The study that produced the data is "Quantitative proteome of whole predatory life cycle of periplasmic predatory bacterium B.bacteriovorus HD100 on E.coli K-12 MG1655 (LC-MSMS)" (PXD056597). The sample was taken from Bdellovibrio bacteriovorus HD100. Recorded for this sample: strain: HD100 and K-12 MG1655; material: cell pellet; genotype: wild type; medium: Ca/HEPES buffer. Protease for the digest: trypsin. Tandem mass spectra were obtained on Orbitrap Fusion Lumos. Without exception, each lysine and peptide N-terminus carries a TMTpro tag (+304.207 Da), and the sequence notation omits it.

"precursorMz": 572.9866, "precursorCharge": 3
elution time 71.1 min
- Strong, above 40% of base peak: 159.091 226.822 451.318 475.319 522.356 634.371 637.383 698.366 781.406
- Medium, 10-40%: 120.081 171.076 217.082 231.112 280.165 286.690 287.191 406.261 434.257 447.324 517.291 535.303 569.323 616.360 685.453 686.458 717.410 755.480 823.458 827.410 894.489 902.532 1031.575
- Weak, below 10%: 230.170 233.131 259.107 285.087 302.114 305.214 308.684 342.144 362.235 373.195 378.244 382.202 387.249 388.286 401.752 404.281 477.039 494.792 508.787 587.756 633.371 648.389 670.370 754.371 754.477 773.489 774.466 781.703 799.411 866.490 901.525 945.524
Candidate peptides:
#1 ETVM[Oxidation]LWDAK, 99%
Elemental formula: C65[13C]14H127N13[15N]4O22S
Calculated monoisotopic mass: 1715.9413 Da
Error: -2.0 ppm
Backbone bonds with an ion: 8 of 8
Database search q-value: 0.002
Source protein: Glycerol kinase (glpK, Q6MJQ2)
Position in protein: 85-93
Neutral mass: 1715.938 Da
Residues the ladder does not order: none
Assignments: 451.318 = y1, 522.356 = y2, 637.383 = y3, 823.458 = y4, 434.257 = b1, 535.303 = b2, 634.371 = b3, 781.406 = b4, 894.489 = b5, 517.291 = b2-H2O, 616.360 = b3-H2O, 717.410 = b4-CH4SO, 406.261 = a1, 866.490 = a5, 302.114 = internal-WD, 159.091 = Imm-W, 305.214 = whole tag